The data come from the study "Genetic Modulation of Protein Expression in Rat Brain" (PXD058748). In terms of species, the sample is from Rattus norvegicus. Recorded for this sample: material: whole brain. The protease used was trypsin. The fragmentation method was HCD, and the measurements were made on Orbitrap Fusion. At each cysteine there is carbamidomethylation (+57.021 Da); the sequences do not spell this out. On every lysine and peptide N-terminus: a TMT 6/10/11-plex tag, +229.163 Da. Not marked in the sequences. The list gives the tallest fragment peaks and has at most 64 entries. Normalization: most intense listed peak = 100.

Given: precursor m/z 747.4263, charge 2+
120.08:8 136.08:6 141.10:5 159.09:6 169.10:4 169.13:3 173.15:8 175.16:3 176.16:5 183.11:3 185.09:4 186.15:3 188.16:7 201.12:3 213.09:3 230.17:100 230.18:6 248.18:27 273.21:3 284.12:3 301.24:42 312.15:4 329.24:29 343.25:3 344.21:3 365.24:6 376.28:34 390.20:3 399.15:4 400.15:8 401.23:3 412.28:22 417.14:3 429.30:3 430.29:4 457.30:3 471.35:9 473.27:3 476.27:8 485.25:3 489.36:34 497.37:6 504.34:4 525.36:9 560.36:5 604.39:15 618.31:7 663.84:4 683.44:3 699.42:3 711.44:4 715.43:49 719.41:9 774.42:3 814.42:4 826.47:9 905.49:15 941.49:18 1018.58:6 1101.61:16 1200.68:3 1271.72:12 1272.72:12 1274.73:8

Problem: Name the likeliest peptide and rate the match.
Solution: VM(ox)IWDDLK
Conf.: 99%
Other candidates: none close

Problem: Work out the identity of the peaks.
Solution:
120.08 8 ?
136.08 6 ?
141.10 5 ?
159.09 6 immonium W
169.10 4 ?
169.13 3 ?
173.15 8 ?
175.16 3 ?
176.16 5 ?
183.11 3 ?
185.09 4 ?
186.15 3 ?
188.16 7 ?
201.12 3 ?
213.09 3 ?
230.17 100 whole tag
230.18 6 ?
248.18 27 ?
273.21 3 ?
284.12 3 ?
301.24 42 a1
312.15 4 ?
329.24 29 b1
343.25 3 ?
344.21 3 ?
365.24 6 ?
376.28 34 y1
390.20 3 ?
399.15 4 ?
400.15 8 ?
401.23 3 ?
412.28 22 b2-CH4SO
417.14 3 int(WDD)
429.30 3 ?
430.29 4 ?
457.30 3 ?
471.35 9 y2-H2O
473.27 3 ?
476.27 8 b2
485.25 3 ?
489.36 34 y2
497.37 6 ?
504.34 4 ?
525.36 9 b3-CH4SO
560.36 5 ?
604.39 15 y3
618.31 7 ?
663.84 4 ?
683.44 3 ?
699.42 3 ?
711.44 4 b4-CH4SO
715.43 49 precursor-CH4SO 2+
719.41 9 y4
774.42 3 ?
814.42 4 ?
826.47 9 b5-CH4SO
905.49 15 y5
941.49 18 b6-CH4SO
1018.58 6 y6
1101.61 16 y7-CH4SO
1200.68 3 ?
1271.72 12 ?
1272.72 12 ?
1274.73 8 ?

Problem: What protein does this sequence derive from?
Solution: WD repeat domain phosphoinositide-interacting protein 3 (Wdr45b, Q2MCP5), residues 82 to 89; it is shared, with other genes numbering 1.

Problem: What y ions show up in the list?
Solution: y1, y2, y3, y4, y5 and y6.

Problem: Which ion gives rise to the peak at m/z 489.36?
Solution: What appears at m/z 489.36 is y2, namely the last 2 residues (LK), charge 1+.